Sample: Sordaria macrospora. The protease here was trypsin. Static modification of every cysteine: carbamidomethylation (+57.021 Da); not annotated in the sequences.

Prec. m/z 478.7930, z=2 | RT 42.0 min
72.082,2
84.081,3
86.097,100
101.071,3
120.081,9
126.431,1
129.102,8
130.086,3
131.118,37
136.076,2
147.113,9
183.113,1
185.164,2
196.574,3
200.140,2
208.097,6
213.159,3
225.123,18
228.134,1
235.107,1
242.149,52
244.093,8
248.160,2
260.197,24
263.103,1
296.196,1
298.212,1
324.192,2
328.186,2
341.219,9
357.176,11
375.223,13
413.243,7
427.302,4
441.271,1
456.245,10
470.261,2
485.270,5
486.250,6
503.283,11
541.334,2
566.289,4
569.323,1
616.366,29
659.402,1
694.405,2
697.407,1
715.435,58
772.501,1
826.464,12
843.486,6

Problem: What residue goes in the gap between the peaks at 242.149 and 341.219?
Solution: The distance between the peaks is 99.070, which fits the residue mass of valine (V), 99.068.

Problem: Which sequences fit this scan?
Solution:
* LQVLQDLK [confident, 99%]

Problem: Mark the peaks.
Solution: 72.082 -> imm V; 84.081 -> imm K-NH3; 86.097 -> imm L/I; 101.071 -> imm Q; 129.102 -> y1-H2O; 130.086 -> y1-NH3; 147.113 -> y1; 185.164 -> internal VL-CO; 200.140 -> internal QV-CO; 213.159 -> internal VL; 225.123 -> b2-NH3; 228.134 -> internal QV; 242.149 -> b2; 244.093 -> internal QD; 260.197 -> y2; 324.192 -> b3-NH3; 341.219 -> b3; 357.176 -> internal LQD; 375.223 -> y3; 413.243 -> y7-H2O²⁺; 456.245 -> internal VLQD; 470.261 -> internal LQDL; 485.270 -> y4-H2O; 486.250 -> y4-NH3; 503.283 -> y4; 616.366 -> y5; 715.435 -> y6; 826.464 -> y7-NH3; 843.486 -> y7

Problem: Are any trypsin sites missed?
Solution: No missed sites.

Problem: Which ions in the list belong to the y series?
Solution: y1, y2, y3, y4, y5, y6 and y7.

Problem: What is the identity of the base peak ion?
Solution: Peak at m/z 86.097, assigned imm L/I: the immonium ion of leucine or isoleucine.

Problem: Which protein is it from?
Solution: BRO domain-containing protein 1 (SMACR_01835, A0A8S9A5V3), residues 609 to 616.